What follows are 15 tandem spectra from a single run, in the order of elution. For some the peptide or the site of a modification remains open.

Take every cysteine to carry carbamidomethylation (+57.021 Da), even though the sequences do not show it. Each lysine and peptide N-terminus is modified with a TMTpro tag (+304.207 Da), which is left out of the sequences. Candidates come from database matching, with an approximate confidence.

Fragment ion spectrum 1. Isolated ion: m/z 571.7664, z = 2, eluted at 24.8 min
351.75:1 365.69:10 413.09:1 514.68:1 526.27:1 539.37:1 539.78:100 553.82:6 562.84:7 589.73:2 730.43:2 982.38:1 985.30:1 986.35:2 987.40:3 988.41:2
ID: GRPDM[Oxidation]SC [0.60] or other [0.40]
Precursor neutral mass: 1141.518 Da
Peak labels:
  413.09 y3+
  730.43 b4+
  365.69 b4++
  562.84 p-H2O++

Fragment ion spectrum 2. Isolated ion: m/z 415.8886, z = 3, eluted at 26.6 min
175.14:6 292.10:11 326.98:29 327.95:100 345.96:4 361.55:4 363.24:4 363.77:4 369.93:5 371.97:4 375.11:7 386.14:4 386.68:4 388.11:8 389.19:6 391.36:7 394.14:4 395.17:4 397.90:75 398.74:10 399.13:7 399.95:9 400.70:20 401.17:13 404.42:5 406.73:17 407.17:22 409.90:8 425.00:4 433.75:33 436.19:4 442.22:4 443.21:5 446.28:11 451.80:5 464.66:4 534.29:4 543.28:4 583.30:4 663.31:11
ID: SAAEHAAER [0.90]
Matched intensity: 17%
Species: Streptomyces formicae
Precursor neutral mass: 1244.644 Da
Residues whose order the peaks leave open: S1-A3, A7-E8
Peak labels:
  175.14 y1+
  375.11 y3+
  446.28 y4+
  583.30 y5+
  292.10 y5++
  534.29 b3+
  663.31 b4+
  400.70 b5++
  409.90 p-H2O+++

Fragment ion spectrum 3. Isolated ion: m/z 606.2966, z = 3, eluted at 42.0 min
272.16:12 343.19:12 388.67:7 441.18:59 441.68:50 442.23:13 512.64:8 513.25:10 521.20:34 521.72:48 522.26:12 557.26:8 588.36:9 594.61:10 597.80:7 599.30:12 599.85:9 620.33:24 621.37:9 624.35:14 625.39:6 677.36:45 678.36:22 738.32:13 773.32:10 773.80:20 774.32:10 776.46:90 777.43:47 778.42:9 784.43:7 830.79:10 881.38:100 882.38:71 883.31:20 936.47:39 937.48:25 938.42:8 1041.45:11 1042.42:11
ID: TVDGVCPCGSHAPR [0.99]
Matched intensity: 75%
Species: Streptomyces formicae
Precursor neutral mass: 1815.868 Da
Residues whose order the peaks leave open: T1-D3, G9-H11, P13-R14
Peak labels:
  272.16 y2+
  343.19 y3+
  624.35 y6+
  784.43 y7+
  881.38 y8+
  441.18 y8++
  1041.45 y9+
  521.72 y9++
  599.30 y11++
  620.33 b3+
  677.36 b4+
  776.46 b5+
  388.67 b5++
  936.47 b6+
  738.32 b11++
  773.80 b12++
  588.36 b8-H2O++
  621.37 b3+ 13C
  625.39 y6+ 13C
  678.36 b4+ 13C
  777.43 b5+ 13C
  882.38 y8+ 13C
  937.48 b6+ 13C

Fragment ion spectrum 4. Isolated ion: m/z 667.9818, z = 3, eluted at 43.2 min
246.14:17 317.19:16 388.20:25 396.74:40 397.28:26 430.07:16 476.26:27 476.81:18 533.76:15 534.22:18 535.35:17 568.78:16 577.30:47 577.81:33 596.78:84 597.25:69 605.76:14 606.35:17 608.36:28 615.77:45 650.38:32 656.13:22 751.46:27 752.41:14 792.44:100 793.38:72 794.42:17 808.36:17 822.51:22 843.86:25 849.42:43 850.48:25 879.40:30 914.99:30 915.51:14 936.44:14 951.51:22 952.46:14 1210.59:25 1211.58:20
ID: TESEAEDSGPSGYAAAR [0.99]
Matched intensity: 58%
Species: Streptomyces formicae
Precursor neutral mass: 2000.924 Da
Residues whose order the peaks leave open: T1-E4, P10-S11, G12-Y13, A16-R17
Peak labels:
  246.14 y2+
  317.19 y3+
  388.20 y4+
  608.36 y6+
  792.44 y8+
  396.74 y8++
  849.42 y9+
  936.44 y10+
  751.46 b4+
  822.51 b5+
  951.51 b6+
  476.26 b6++
  533.76 b7++
  577.30 b8++
  1210.59 b9+
  605.76 b9++
  808.36 b13++
  843.86 b14++
  596.78 b9-H2O++
  752.41 b4+ 13C
  850.48 y9+ 13C
  952.46 b6+ 13C
  1211.58 b9+ 13C

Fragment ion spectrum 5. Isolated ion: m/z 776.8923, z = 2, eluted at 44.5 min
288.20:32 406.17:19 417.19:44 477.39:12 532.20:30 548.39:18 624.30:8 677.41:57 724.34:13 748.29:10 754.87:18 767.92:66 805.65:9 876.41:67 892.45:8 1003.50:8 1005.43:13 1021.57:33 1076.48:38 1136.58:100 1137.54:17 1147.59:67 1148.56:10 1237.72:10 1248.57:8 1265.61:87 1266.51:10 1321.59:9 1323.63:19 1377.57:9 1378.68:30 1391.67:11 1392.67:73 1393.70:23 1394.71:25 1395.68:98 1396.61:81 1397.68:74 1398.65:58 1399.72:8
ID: TAAEGASEDELR [0.99]
Matched intensity: 59%
Precursor neutral mass: 1551.770 Da
Residues whose order the peaks leave open: G5-A6
Peak labels:
  288.20 y2+
  417.19 y3+
  532.20 y4+
  748.29 y6+
  876.41 y8+
  1005.43 y9+
  1076.48 y10+
  1147.59 y11+
  406.17 b1+
  477.39 b2+
  548.39 b3+
  677.41 b4+
  892.45 b7+
  1021.57 b8+
  1136.58 b9+
  1265.61 b10+
  1378.68 b11+
  1003.50 b8-H2O+
  1248.57 b10-NH3+
  767.92 p-H2O++
  1137.54 b9+ 13C
  1148.56 y11+ 13C
  1266.51 b10+ 13C

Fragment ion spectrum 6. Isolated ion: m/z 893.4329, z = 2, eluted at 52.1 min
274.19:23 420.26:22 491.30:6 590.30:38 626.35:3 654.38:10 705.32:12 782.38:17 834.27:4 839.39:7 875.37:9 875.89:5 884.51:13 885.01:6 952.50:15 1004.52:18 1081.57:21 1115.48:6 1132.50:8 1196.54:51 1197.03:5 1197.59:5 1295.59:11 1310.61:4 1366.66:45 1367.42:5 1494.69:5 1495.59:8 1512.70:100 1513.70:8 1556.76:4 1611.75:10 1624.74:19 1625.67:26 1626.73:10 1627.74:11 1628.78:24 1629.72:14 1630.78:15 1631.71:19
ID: DAYQGIEDNSDVR [0.99]
Matched intensity: 72%
Species: Streptomyces formicae
Precursor neutral mass: 1784.851 Da
Residues whose order the peaks leave open: S10-D11
Peak labels:
  274.19 y2+
  590.30 y5+
  705.32 y6+
  834.27 y7+
  1004.52 y9+
  1132.50 y10+
  1295.59 y11+
  1366.66 y12+
  420.26 b1+
  491.30 b2+
  654.38 b3+
  782.38 b4+
  839.39 b5+
  952.50 b6+
  1081.57 b7+
  1196.54 b8+
  1310.61 b9+
  1512.70 b11+
  1611.75 b12+
  1115.48 y10-NH3+
  1494.69 b11-H2O+
  1495.59 b11-NH3+
  626.35 a3+
  884.51 p-H2O++
  1513.70 b11+ 13C

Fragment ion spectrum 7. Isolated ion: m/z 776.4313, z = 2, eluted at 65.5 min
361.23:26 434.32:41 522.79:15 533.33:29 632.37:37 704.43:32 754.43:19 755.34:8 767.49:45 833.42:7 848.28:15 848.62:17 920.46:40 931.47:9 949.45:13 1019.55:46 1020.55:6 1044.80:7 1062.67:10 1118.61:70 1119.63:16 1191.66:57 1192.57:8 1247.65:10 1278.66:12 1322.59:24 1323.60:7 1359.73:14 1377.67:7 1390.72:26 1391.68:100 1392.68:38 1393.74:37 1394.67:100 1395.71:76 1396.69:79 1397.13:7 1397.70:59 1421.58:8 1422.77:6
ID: EVVSETIESVR [0.99]
Matched intensity: 46%
Precursor neutral mass: 1550.848 Da
Residues whose order the peaks leave open: none
Peak labels:
  361.23 y3+
  704.43 y6+
  833.42 y7+
  920.46 y8+
  1019.55 y9+
  1118.61 y10+
  434.32 b1+
  533.33 b2+
  632.37 b3+
  848.62 b5+
  949.45 b6+
  1062.67 b7+
  1191.66 b8+
  1278.66 b9+
  1377.67 b10+
  931.47 b6-H2O+
  1359.73 b10-H2O+
  767.49 p-H2O++
  1020.55 y9+ 13C
  1119.63 y10+ 13C
  1192.57 b8+ 13C

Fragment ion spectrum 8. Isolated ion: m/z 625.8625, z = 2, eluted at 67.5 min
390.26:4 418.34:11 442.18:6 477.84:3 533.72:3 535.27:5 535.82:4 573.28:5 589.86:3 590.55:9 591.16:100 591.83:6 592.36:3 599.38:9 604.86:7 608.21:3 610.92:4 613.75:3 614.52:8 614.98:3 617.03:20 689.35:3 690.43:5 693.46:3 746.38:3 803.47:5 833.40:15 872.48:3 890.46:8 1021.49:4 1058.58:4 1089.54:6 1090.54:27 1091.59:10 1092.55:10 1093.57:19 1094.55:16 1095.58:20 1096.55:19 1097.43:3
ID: ISGQLSWR [0.99]
Matched intensity: 20%
Species: Streptomyces formicae
Precursor neutral mass: 1249.710 Da
Residues whose order the peaks leave open: W7-R8
Peak labels:
  689.35 y5+
  746.38 y6+
  833.40 y7+
  418.34 b1+
  690.43 b4+
  803.47 b5+
  890.46 b6+
  872.48 b6-H2O+
  1058.58 b7-H2O+
  390.26 a1+
  617.03 p-H2O++

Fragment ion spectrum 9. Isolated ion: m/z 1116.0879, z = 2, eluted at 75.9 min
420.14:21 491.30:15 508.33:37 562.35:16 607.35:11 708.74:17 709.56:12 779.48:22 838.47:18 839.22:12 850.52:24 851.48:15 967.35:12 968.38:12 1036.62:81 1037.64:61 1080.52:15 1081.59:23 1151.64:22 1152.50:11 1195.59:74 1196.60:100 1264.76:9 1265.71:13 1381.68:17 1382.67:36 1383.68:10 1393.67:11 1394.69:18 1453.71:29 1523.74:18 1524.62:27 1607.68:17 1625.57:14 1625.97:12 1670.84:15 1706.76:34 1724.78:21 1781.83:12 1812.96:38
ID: DAAFEELDGEAATVGK [0.99]
Matched intensity: 52%
Species: Streptomyces formicae
Precursor neutral mass: 2230.161 Da
Residues whose order the peaks leave open: F4-E5, G9-E10, G15-K16
Peak labels:
  508.33 y2+
  607.35 y3+
  779.48 y5+
  850.52 y6+
  1036.62 y8+
  1151.64 y9+
  1264.76 y10+
  1393.67 y11+
  420.14 b1+
  491.30 b2+
  562.35 b3+
  838.47 b5+
  967.35 b6+
  1080.52 b7+
  1195.59 b8+
  1381.68 b10+
  1523.74 b12+
  851.48 y6+ 13C
  1037.64 y8+ 13C
  1152.50 y9+ 13C

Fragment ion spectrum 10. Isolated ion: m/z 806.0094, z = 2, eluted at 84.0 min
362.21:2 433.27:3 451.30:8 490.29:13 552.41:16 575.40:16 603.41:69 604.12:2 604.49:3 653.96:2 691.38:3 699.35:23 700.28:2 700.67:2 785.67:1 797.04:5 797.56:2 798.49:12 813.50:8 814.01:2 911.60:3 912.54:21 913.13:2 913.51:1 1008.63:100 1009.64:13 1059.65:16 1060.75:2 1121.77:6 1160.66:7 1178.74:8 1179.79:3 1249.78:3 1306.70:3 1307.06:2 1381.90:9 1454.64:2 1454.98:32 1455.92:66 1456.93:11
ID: GAGLPIVFTK [0.99]
Matched intensity: 70%
Species: Streptomyces formicae
Precursor neutral mass: 1610.004 Da
Residues whose order the peaks leave open: none
Peak labels:
  451.30 y1+
  552.41 y2+
  699.35 y3+
  798.49 y4+
  911.60 y5+
  1008.63 y6+
  1121.77 y7+
  1178.74 y8+
  1249.78 y9+
  362.21 b1+
  490.29 b3+
  603.41 b4+
  813.50 b6+
  912.54 b7+
  1059.65 b8+
  1160.66 b9+
  575.40 a4+
  797.04 p-H2O++
  1009.64 y6+ 13C
  1060.75 b8+ 13C
  1179.79 y8+ 13C

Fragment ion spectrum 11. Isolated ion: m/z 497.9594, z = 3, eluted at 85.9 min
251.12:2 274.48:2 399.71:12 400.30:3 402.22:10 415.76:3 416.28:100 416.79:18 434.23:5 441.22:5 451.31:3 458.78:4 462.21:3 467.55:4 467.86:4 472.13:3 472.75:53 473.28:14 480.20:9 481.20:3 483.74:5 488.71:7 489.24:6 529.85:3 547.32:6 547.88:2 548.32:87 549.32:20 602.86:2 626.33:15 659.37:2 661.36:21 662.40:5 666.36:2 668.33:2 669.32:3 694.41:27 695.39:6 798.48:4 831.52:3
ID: ELFHLPYLR [0.99]
Matched intensity: 72%
Species: Streptomyces formicae
Precursor neutral mass: 1490.856 Da
Residues whose order the peaks leave open: Y7-R9
Peak labels:
  451.31 y3+
  548.32 y4+
  661.36 y5+
  798.48 y6+
  399.71 y6++
  529.85 y8++
  547.32 b2+
  694.41 b3+
  831.52 b4+
  416.28 b4++
  472.75 b5++
  666.36 a3+
  549.32 y4+ 13C
  662.40 y5+ 13C
  695.39 b3+ 13C

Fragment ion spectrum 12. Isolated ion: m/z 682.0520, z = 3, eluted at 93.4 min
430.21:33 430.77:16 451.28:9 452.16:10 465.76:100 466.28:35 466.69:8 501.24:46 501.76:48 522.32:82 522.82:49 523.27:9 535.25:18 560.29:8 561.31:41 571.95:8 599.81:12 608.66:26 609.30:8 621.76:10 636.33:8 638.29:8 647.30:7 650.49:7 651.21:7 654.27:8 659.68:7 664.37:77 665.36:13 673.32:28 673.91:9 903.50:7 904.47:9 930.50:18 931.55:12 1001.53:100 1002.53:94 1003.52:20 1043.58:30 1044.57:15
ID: EGSPLAALPPATFEALR [0.60] or other [0.40]
Precursor neutral mass: 2043.134 Da
Peak labels:
  904.47 y8+
  1001.53 y9+
  501.76 y9++
  930.50 b7+
  1043.58 b8+
  522.32 b8++
  560.29 b3-H2O+
  647.30 a4+
  931.55 b7+ 13C
  1044.57 b8+ 13C

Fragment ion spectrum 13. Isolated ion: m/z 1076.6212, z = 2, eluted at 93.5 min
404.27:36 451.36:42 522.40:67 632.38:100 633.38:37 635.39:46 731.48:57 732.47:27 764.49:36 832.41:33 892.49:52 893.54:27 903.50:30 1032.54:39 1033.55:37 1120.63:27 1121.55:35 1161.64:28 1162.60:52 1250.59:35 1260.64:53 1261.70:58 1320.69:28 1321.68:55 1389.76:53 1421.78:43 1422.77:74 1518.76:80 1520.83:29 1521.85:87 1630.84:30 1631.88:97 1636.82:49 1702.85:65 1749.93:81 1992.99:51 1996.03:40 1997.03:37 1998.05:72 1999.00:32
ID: VLDVTAEEVQEIAK [0.99]
Matched intensity: 44%
Species: Streptomyces formicae
Precursor neutral mass: 2151.228 Da
Residues whose order the peaks leave open: L2-D3
Peak labels:
  451.36 y1+
  522.40 y2+
  635.39 y3+
  764.49 y4+
  892.49 y5+
  1120.63 y7+
  1320.69 y9+
  1421.78 y10+
  1520.83 y11+
  404.27 b1+
  632.38 b3+
  731.48 b4+
  832.41 b5+
  903.50 b6+
  1032.54 b7+
  1161.64 b8+
  1260.64 b9+
  1630.84 b12+
  633.38 b3+ 13C
  732.47 b4+ 13C
  893.54 y5+ 13C

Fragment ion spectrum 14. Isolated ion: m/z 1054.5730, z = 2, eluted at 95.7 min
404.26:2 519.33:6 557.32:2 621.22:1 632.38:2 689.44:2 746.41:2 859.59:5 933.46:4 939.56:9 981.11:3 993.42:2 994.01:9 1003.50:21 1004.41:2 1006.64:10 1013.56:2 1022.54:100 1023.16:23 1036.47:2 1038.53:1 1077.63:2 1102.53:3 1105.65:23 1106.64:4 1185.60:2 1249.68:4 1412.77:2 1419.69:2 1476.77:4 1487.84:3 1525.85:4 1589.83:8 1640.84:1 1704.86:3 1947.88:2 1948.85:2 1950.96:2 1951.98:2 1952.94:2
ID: VDLGGLFVPGVEGM[Oxidation]ELR [0.99]
Matched intensity: 38%
Precursor neutral mass: 2107.131 Da
Residues whose order the peaks leave open: P9-E12, G13-R17
Peak labels:
  621.22 y5+
  1003.50 y9+
  1102.53 y10+
  1249.68 y11+
  1419.69 y13+
  1476.77 y14+
  1589.83 y15+
  1704.86 y16+
  404.26 b1+
  519.33 b2+
  632.38 b3+
  689.44 b4+
  746.41 b5+
  859.59 b6+
  1006.64 b7+
  1105.65 b8+
  1487.84 b12+
  1004.41 y9+ 13C
  1106.64 b8+ 13C

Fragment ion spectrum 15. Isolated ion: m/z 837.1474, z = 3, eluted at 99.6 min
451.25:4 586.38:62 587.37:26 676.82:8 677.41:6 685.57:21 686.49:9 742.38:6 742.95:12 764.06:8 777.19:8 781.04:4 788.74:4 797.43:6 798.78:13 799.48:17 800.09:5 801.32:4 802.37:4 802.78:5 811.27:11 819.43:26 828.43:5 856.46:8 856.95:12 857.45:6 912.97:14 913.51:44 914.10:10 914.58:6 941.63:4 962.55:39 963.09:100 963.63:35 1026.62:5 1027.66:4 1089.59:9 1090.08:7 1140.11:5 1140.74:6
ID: IDVHSAVATTALLDLVPGVTGR [0.90]
Matched intensity: 42%
Species: Streptomyces formicae
Precursor neutral mass: 2508.420 Da
Residues whose order the peaks leave open: I1-L13, P17-V19, T20-R22
Peak labels:
  586.38 y6+
  685.57 y7+
  913.51 y9+
  856.95 b14++
  912.97 b15++
  962.55 b16++
  1089.59 b19++
  798.78 y8+ or b13++
  587.37 y6+ 13C
  686.49 y7+ 13C

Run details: This sample is of Streptomyces formicae origin. Sample conditions: material: whole-cell biomass; medium: SFM agar; time: 5 days growth. Enzyme used for proteolysis: trypsin. The fragmentation method was CID, and the measurements were made on Orbitrap Eclipse. Low-resolution MS/MS; allow 0.5 m/z on fragment masses.